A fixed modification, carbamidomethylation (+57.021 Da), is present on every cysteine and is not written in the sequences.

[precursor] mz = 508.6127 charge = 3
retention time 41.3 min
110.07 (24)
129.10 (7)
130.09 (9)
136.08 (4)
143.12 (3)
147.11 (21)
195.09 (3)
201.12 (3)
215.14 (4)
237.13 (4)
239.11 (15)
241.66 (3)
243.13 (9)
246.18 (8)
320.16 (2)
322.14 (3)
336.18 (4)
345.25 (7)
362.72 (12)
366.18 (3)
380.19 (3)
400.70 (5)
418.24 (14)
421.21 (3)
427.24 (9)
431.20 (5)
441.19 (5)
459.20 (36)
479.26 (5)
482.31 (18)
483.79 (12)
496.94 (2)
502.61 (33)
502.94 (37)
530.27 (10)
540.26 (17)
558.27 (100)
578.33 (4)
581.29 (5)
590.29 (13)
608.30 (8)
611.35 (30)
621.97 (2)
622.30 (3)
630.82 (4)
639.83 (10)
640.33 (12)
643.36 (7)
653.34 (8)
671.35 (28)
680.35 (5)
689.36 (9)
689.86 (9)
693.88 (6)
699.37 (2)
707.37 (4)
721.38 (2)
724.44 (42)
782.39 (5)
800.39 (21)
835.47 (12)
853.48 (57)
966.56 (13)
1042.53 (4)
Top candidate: HTGYVIELQ[+0.9840]HVVK
Match probability: 99%
Competing matches: none
Modified residues: deamidation on Q9
Molecular formula: C70H110N18O20
Calculated mass: 1522.8144 Da
Precursor mass error: +1.2 ppm
Protein: Glutamine--tRNA ligase (QARS1, P47897)
Location: 640-652
Neutral mass: 1522.816 Da
Order not shown by the fragments: G3-Y4
Fragment matches:
110.07 (24) <imm(H)>
129.10 (7) <y1-H2O>
130.09 (9) <y1-NH3>
136.08 (4) <imm(Y)>
143.12 (3) <unknown>
147.11 (21) <y1>
195.09 (3) <unknown>
201.12 (3) <unknown>
215.14 (4) <internal IE-CO>
237.13 (4) <internal HV>
239.11 (15) <b2>
241.66 (3) <y4++>
243.13 (9) <internal IE>
246.18 (8) <y2>
320.16 (2) <internal GYV>
322.14 (3) <internal TGY>
336.18 (4) <b6++>
345.25 (7) <y3>
362.72 (12) <y6++>
366.18 (3) <internal Q[+0.9840]HV>
380.19 (3) <internal LQ[+0.9840]H>
400.70 (5) <b7++>
418.24 (14) <y7-H2O++>
421.21 (3) <internal TGYV>
427.24 (9) <y7++>
431.20 (5) <a4>
441.19 (5) <b4-H2O>
459.20 (36) <b4>
479.26 (5) <internal LQ[+0.9840]HV>
482.31 (18) <y4>
483.79 (12) <y8++>
496.94 (2) <unknown>
502.61 (33) <p-H2O+++>
502.94 (37) <p-H2O+++ isotope>
530.27 (10) <a5>
540.26 (17) <b5-H2O>
558.27 (100) <b5>
578.33 (4) <unknown>
581.29 (5) <b10-H2O++>
590.29 (13) <b10++>
608.30 (8) <unknown>
611.35 (30) <y5>
621.97 (2) <unknown>
622.30 (3) <unknown>
630.82 (4) <b11-H2O++>
639.83 (10) <b11++>
640.33 (12) <b11++ isotope>
643.36 (7) <y11++>
653.34 (8) <b6-H2O>
671.35 (28) <b6>
680.35 (5) <b12-H2O++>
689.36 (9) <b12++>
689.86 (9) <b12++ isotope>
693.88 (6) <y12++>
699.37 (2) <unknown>
707.37 (4) <unknown>
721.38 (2) <unknown>
724.44 (42) <y6>
782.39 (5) <b7-H2O>
800.39 (21) <b7>
835.47 (12) <y7-H2O>
853.48 (57) <y7>
966.56 (13) <y8>
1042.53 (4) <unknown>

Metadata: The sample was prepared from Homo sapiens. Digestion of the proteins employed trypsin. The spectra were recorded with HCD fragmentation.